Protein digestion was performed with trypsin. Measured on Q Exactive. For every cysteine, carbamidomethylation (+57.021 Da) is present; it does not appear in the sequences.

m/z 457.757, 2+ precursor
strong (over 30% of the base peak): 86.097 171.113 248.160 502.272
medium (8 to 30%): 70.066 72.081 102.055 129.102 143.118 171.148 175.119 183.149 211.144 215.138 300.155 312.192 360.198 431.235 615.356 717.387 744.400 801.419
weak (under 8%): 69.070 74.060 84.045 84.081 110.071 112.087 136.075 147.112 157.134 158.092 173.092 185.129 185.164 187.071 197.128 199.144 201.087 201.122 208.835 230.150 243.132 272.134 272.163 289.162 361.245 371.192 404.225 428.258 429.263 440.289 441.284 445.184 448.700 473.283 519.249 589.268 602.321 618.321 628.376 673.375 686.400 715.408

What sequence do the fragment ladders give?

Taking the precursor at m/z 457.757 with its charge of 2+, we get a neutral mass of 913.499 Da.

y ions read from the C-terminal end; the starting point is water plus a proton (19.018):
y1 175.119: +156.101 = R
y2 289.162: +114.043 = N
y3 360.198: +71.036 = A
y4 431.235: +71.037 = A
y5 502.272: +71.037 = A
y6 615.356: +113.084 = L/I
y7 744.400: +129.044 = E
y8 801.419: +57.019 = G
End of the y ladder to MH+: 113.09 = L/I

Reading the b ions from the N-terminus, with a proton (1.007) as the start:
b2 171.113: +170.106 = a mass that would fit A + V, or G + L/I
b3 300.155: +129.042 = E

The match is the peptide IGELAAANR. Its calculated mass is 913.498 Da. Note that the steps do not separate L from I.

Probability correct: 0.99
Ions assigned: immonium L/I at 86.097 | y5 at 502.272 | b2 at 171.113 | y8 at 801.419 | b3 at 300.155 | y6 at 615.356 | y4 at 431.235 | y1 at 175.119 | immonium E at 102.055 | y7 at 744.400 | y3 at 360.198 | a2 at 143.118 | internal EL-CO at 215.138 | internal GE at 187.071 | immonium E-H2O at 84.045 | y1-NH3 at 158.092 | internal EL at 243.132 | internal LA-CO at 157.134 | immonium R-NH3 at 112.087 | internal GELA at 371.192 | a3 at 272.163 | internal LA at 185.129 | y2 at 289.162 | y2-NH3 at 272.134